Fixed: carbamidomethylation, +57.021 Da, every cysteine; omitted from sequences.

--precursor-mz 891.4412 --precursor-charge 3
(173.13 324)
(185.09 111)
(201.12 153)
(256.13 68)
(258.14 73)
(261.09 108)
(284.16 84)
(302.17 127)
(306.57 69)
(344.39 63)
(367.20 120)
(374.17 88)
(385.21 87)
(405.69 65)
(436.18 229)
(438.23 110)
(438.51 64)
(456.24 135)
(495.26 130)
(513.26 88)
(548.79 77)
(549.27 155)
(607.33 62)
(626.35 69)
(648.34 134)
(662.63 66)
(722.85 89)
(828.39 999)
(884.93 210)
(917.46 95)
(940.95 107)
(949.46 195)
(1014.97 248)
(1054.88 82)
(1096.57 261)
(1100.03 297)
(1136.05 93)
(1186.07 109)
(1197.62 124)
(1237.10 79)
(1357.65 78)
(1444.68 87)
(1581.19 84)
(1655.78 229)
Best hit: SLTTAGLMELPNSCTPTHLVICEK (prob. 0.99)
Elemental formula: C113H190N30O38S3
Theoretical neutral mass: 2671.3019 Da
Share of listed intensity explained: 77%
Cleavages seen: 14 of 23
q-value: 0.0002
Protein: Hydrolase, alpha/beta fold family protein, putative (MSMEG_1655, A0QSZ4)
Protein's organism: Mycolicibacterium smegmatis
Precursor neutral mass: 2671.302 Da
Order not shown by the fragments: S1-L2, T4-A5, G6-L7, P11-N12, P16-L19, C22-K24
Interpreted peaks: {"a2": 173.13, "b2": 201.12, "y2-H2O": 258.14, "internal-ME": 261.09, "b3-H2O": 284.16, "b3": 302.17, "internal-LME": 374.17, "b4-H2O": 385.21, "y3": 436.18, "b5-H2O": 456.24, "b6-H2O": 513.26, "y9(2+)": 548.79, "y4": 549.27, "b7-H2O": 626.35, "y5": 648.34, "y12(2+)": 722.85, "y14(2+)": 828.39, "y15(2+)": 884.93, "y16(2+)": 949.46, "y17(2+)": 1014.97, "y9": 1096.57, "y19(2+)": 1100.03, "y21(2+)": 1186.07, "y10": 1197.62, "y11": 1357.65, "y12": 1444.68, "y14": 1655.78}

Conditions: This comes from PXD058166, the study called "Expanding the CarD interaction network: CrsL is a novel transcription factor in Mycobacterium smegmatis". Biological source: Mycolicibacterium smegmatis. Conditions of this sample: material: cells; genotype: wild type (untagged); time: stationary phase (24 h); medium: Middlebrook 7H9 with 0.2% glycerol and 0.05% Tween 80; extract: anti-FLAG immunoprecipitation eluate. The proteins underwent trypsin digestion. The instrument was Orbitrap Fusion Lumos, and the fragmentation method was HCD.